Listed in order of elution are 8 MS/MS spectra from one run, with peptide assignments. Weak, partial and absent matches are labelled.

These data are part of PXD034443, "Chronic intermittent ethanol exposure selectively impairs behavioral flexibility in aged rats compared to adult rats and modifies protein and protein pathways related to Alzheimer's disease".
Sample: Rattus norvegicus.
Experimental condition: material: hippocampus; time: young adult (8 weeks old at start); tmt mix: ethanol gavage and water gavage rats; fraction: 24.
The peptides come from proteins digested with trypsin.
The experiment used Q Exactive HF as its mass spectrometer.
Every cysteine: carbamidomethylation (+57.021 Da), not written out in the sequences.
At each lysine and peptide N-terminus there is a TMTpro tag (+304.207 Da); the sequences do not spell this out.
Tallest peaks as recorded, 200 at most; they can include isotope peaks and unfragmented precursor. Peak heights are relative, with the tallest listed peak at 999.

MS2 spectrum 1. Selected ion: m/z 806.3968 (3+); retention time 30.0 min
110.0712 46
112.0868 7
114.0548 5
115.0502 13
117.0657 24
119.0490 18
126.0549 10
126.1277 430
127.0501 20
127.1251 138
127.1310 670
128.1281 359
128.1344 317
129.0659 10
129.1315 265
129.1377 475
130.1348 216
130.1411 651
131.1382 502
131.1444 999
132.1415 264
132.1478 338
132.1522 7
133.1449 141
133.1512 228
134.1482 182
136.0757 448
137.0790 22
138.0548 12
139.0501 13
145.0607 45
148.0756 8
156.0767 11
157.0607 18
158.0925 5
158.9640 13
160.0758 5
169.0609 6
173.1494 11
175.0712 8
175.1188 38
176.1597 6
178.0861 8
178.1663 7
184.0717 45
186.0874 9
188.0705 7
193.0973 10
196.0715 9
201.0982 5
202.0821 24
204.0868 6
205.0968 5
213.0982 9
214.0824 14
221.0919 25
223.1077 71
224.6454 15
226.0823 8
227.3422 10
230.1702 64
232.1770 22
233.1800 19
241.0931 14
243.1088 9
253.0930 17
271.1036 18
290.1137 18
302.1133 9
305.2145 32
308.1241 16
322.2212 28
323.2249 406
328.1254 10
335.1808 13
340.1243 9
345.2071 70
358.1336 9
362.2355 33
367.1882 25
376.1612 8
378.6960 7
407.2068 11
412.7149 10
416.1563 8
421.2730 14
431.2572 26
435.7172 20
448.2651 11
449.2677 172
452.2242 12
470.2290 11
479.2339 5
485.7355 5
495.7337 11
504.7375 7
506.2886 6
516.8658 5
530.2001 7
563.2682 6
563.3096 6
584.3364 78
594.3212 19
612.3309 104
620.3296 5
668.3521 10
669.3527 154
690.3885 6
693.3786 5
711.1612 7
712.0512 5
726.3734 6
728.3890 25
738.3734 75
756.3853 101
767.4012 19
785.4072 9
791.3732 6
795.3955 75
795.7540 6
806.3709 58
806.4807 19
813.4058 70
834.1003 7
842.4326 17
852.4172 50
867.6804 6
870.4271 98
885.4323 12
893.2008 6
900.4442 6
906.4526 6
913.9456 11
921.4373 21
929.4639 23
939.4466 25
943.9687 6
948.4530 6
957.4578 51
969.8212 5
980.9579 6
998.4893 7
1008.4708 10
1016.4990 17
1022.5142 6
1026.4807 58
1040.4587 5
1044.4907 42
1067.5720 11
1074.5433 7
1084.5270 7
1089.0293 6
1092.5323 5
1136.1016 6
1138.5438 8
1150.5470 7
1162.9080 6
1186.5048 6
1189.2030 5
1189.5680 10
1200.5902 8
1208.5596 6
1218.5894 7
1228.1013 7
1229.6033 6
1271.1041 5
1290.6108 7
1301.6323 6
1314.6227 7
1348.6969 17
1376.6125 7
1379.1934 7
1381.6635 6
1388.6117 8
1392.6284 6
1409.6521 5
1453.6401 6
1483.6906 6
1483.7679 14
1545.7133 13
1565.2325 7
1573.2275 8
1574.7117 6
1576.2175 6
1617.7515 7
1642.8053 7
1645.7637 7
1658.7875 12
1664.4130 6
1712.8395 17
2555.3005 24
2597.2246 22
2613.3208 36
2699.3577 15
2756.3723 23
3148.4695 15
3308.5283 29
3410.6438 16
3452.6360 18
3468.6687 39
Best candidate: unknown

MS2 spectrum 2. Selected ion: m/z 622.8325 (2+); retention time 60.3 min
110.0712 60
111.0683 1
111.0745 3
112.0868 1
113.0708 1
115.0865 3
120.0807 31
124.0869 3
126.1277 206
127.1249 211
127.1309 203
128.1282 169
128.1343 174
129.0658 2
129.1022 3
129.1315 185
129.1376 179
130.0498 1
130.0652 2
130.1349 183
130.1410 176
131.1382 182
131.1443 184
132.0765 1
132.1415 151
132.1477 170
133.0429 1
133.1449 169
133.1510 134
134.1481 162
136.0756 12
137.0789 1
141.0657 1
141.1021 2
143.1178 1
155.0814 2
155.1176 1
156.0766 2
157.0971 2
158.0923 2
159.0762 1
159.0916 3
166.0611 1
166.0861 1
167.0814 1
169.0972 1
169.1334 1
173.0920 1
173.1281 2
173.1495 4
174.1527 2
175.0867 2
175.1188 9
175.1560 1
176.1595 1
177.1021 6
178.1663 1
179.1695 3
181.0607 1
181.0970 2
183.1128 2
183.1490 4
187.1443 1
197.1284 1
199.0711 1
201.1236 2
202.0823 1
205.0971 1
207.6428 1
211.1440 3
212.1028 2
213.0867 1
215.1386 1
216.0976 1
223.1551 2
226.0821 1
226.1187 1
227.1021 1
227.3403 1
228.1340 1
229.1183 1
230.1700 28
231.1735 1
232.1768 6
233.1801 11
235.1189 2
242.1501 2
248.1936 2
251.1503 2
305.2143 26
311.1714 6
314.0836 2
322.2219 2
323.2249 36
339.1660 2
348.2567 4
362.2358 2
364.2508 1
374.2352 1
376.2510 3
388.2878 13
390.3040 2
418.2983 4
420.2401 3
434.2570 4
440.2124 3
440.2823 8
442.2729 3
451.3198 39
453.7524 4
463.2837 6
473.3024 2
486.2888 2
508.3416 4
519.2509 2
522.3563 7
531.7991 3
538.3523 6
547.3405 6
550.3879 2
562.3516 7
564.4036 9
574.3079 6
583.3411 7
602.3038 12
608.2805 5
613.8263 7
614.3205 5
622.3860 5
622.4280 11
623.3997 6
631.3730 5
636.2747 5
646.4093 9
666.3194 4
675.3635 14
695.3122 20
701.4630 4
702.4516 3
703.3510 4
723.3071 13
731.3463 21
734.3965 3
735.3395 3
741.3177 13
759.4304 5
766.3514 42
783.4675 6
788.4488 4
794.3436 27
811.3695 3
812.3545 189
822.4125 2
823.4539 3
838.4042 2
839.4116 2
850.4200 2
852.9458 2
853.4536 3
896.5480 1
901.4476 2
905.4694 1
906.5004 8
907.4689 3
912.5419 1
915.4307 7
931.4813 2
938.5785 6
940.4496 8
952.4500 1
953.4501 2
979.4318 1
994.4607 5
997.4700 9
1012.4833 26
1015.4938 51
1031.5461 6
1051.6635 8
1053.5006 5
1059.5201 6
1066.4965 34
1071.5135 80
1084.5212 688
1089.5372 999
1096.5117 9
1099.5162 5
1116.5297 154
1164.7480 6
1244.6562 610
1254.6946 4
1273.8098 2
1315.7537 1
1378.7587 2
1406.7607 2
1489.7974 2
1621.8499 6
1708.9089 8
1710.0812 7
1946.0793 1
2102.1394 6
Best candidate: unassigned

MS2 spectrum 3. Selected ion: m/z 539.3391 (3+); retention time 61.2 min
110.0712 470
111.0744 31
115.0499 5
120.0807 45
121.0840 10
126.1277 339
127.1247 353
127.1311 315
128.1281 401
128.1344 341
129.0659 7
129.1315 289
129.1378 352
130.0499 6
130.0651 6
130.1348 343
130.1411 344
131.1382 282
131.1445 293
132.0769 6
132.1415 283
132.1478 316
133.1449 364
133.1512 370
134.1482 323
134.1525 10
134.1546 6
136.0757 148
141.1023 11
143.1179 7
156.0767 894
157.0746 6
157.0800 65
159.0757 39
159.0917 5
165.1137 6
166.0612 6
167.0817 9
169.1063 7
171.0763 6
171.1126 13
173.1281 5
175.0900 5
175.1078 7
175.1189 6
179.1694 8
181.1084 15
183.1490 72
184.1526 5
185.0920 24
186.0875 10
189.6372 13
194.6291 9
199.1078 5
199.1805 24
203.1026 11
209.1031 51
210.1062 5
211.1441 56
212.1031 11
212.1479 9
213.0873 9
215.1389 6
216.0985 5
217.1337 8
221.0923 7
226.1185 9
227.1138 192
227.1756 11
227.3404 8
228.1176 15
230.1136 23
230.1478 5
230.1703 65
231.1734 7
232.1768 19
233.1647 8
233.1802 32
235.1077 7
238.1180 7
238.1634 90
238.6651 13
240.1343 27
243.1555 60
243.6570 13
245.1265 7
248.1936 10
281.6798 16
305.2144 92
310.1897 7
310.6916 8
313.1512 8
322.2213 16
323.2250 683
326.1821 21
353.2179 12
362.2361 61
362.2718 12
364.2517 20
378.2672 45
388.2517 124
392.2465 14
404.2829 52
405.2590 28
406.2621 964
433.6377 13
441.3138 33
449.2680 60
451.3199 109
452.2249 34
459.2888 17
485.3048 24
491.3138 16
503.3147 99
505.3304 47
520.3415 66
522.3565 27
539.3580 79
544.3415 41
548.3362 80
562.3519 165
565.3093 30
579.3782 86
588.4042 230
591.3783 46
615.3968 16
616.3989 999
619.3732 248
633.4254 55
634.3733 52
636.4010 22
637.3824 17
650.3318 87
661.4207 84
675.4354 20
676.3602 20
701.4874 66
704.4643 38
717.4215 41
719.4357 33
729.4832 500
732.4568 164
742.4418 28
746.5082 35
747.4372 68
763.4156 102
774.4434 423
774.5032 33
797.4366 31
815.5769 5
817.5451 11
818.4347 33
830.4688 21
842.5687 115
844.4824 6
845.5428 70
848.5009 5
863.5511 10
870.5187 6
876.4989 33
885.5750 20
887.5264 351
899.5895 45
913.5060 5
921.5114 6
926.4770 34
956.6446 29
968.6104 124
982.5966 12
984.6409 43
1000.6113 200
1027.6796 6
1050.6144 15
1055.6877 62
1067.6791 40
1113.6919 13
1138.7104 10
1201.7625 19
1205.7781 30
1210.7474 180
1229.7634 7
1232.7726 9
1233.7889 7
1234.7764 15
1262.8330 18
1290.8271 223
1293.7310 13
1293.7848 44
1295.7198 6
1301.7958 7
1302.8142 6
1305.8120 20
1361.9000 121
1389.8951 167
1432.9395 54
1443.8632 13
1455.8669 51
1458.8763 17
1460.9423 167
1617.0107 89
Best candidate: unknown
Seems to contain ions of: DTELIYGAK, charge 3, m/z 539.98; its peaks: 451.3199 is y1; 522.3565 is y2; 579.3782 is y3; 650.3318 is b3; 742.4418 is y4; 763.4156 is b4; 876.4989 is b5; 968.6104 is y6

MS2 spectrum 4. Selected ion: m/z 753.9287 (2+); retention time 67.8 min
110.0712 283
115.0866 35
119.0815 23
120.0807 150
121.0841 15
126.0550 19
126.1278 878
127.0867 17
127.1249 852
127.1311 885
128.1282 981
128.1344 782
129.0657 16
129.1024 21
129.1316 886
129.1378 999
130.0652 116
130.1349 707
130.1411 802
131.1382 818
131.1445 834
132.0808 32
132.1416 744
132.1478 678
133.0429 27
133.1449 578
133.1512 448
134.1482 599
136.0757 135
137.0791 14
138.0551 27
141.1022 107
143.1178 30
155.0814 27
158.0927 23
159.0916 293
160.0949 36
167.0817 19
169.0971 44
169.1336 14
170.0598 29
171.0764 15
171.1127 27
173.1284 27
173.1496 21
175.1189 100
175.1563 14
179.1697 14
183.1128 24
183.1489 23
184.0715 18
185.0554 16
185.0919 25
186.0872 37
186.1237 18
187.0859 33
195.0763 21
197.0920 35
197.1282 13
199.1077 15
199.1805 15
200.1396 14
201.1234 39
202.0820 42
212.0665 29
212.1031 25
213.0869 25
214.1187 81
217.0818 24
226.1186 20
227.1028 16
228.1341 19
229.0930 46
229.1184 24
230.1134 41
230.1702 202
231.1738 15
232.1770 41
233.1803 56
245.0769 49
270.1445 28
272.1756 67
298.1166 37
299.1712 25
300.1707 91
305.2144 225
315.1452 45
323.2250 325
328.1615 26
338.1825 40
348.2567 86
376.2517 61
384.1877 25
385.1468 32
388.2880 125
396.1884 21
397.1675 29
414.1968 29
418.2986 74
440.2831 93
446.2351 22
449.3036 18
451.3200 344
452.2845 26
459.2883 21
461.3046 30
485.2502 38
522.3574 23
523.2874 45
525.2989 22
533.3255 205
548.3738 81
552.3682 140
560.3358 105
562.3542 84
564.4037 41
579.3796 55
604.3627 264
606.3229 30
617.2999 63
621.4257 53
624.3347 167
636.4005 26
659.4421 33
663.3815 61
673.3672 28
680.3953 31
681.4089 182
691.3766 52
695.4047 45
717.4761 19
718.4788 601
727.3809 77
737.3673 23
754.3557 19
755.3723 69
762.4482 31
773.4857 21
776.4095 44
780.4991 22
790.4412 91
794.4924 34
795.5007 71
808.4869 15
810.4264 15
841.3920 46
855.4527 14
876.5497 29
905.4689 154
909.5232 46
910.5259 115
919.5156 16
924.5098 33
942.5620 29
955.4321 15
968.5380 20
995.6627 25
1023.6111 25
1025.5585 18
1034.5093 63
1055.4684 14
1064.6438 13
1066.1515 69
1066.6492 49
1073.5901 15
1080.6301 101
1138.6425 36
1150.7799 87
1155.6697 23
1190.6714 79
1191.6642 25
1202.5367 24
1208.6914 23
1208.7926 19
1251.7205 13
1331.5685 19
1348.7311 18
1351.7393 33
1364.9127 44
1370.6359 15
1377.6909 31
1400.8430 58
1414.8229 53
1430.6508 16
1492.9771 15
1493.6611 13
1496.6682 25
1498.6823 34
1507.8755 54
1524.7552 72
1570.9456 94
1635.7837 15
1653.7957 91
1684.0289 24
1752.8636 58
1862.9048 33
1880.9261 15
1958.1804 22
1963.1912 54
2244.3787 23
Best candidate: not identified

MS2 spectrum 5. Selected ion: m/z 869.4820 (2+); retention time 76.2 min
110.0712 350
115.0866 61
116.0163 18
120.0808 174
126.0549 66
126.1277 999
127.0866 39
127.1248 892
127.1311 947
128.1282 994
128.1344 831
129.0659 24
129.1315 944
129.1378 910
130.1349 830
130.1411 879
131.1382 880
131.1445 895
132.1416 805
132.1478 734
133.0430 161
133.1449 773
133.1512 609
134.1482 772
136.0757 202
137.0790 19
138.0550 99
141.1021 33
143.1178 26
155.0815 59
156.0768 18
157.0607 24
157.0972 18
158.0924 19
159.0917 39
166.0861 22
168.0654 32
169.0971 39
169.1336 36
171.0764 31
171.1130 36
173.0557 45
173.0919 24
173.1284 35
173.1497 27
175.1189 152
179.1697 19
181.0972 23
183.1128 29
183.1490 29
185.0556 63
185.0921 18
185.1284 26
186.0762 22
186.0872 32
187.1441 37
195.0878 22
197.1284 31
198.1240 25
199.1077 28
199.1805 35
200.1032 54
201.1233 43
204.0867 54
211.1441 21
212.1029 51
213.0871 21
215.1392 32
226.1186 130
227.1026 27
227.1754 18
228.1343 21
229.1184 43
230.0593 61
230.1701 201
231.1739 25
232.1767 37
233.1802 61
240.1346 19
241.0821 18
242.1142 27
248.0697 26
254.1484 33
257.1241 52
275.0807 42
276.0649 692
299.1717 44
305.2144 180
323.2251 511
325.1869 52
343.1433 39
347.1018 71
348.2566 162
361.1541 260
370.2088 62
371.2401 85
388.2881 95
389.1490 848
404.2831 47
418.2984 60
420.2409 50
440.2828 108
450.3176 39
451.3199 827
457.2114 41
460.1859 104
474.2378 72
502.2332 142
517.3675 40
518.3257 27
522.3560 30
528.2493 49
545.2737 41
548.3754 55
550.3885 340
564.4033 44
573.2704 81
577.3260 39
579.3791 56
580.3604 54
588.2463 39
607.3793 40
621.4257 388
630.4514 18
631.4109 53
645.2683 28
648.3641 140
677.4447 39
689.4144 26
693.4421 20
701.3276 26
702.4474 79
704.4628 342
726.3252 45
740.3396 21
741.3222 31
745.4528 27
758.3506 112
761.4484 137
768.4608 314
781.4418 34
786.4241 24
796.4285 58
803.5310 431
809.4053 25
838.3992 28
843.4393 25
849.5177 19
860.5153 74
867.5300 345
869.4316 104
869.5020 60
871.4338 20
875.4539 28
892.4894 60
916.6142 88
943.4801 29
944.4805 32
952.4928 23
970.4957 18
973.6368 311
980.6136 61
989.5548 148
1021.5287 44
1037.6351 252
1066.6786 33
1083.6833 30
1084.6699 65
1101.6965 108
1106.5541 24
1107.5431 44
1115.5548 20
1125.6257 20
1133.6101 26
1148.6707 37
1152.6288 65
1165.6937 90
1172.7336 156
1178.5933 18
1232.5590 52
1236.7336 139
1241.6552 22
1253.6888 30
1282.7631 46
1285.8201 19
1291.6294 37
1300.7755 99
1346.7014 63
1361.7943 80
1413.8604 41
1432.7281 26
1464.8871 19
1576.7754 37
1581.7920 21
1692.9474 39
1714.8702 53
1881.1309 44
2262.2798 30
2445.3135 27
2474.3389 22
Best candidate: unassigned

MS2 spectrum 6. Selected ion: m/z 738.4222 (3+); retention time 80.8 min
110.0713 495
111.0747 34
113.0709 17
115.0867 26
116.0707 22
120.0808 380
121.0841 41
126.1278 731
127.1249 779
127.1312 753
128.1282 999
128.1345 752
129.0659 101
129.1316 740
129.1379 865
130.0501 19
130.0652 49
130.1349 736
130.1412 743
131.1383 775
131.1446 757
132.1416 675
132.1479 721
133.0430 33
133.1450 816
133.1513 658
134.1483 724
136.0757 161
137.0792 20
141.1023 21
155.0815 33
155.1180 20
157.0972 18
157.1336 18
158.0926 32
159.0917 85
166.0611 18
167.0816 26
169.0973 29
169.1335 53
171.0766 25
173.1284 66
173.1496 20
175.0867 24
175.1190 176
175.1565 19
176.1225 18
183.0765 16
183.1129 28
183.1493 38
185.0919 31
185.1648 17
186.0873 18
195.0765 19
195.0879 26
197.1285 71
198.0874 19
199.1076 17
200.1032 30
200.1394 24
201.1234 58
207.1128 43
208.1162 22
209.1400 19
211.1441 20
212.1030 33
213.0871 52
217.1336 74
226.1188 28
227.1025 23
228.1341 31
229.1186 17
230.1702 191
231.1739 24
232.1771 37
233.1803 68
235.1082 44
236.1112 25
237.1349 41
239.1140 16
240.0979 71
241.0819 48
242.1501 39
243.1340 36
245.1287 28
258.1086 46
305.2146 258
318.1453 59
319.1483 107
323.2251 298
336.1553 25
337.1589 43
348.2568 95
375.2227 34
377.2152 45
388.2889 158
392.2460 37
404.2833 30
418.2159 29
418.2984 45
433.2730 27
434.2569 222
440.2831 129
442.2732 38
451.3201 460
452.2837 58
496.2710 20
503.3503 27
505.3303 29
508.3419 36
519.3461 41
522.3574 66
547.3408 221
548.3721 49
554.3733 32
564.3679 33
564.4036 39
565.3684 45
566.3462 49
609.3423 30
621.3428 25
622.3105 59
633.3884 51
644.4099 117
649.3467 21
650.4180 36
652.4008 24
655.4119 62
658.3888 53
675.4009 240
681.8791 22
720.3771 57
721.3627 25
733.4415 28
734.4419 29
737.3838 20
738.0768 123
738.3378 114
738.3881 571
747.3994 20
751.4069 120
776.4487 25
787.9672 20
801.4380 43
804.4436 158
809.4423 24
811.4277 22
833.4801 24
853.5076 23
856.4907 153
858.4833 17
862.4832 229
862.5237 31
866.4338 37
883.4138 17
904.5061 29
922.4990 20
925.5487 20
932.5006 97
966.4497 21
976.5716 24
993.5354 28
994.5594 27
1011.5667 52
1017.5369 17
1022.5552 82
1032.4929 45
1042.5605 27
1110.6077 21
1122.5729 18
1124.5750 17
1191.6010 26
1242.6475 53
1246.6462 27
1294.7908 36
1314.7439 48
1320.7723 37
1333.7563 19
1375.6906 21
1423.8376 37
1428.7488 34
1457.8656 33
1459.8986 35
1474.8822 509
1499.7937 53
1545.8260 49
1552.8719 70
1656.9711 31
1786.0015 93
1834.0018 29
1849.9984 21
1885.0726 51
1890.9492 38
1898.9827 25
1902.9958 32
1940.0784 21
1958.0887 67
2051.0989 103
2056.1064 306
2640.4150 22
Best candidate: unassigned

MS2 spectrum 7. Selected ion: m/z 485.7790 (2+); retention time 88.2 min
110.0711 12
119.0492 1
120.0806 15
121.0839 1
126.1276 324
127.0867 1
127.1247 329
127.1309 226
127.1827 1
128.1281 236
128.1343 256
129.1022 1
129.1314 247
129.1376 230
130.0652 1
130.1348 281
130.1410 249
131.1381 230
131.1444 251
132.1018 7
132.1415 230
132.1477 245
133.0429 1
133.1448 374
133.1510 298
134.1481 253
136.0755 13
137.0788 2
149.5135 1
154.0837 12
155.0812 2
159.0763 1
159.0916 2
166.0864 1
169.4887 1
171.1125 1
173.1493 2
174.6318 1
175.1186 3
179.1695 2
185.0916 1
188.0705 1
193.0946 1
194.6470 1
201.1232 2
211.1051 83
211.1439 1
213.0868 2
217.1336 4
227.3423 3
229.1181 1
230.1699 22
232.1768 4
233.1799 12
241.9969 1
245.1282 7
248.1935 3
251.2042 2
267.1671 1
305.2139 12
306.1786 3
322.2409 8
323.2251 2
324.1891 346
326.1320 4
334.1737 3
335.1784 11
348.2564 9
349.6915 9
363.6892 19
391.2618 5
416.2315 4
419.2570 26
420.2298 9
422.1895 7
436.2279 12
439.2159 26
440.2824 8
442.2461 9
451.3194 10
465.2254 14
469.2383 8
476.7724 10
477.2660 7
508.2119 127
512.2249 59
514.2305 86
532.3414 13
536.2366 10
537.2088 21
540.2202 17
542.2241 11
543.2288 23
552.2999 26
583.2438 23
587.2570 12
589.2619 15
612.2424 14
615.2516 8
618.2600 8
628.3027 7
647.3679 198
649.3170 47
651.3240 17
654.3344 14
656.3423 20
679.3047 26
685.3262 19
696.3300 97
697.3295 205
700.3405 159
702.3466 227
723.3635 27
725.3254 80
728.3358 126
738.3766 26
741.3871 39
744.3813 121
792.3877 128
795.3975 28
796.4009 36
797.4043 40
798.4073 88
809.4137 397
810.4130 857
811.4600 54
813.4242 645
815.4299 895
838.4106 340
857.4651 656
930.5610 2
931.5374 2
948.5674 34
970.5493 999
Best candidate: none found

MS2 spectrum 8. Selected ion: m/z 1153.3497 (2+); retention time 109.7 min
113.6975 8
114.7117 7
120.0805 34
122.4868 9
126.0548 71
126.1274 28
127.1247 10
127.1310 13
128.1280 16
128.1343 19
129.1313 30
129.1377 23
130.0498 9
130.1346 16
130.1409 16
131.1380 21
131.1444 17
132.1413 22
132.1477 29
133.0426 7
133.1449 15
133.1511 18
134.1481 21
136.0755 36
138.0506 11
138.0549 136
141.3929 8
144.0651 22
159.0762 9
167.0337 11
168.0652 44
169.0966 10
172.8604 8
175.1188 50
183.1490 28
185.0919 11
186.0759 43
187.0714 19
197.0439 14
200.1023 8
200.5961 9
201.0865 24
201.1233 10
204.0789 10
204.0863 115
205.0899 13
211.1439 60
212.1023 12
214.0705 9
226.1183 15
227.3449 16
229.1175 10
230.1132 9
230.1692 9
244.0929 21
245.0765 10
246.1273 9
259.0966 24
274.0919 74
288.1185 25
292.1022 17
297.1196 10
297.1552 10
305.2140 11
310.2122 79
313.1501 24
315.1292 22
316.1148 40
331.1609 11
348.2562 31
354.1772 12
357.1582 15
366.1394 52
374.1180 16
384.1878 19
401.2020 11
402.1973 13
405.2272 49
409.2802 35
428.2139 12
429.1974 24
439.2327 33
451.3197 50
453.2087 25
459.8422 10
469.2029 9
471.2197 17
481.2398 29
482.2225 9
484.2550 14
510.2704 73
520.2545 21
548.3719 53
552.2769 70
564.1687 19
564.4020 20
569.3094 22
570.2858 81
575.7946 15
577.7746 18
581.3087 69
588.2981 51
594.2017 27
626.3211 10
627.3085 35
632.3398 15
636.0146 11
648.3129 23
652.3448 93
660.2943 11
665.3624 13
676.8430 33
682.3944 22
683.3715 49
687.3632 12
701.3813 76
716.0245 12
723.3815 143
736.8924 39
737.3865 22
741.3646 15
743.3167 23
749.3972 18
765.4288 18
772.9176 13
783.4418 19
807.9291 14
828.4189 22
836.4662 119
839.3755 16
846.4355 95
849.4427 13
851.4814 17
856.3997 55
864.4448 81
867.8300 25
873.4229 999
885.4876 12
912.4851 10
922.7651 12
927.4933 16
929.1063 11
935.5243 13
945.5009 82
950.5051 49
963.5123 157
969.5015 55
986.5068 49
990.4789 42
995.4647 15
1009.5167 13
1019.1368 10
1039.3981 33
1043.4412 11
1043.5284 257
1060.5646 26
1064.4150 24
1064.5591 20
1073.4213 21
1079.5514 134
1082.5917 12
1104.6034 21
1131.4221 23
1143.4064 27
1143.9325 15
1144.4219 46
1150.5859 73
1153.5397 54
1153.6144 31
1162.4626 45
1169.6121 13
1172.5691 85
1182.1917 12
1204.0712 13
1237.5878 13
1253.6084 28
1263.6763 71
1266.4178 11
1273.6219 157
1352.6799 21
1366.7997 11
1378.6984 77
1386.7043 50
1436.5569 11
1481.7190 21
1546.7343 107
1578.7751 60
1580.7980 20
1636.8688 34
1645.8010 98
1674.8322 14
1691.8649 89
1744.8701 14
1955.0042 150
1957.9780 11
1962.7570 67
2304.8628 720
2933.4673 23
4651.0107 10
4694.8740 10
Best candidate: no reliable match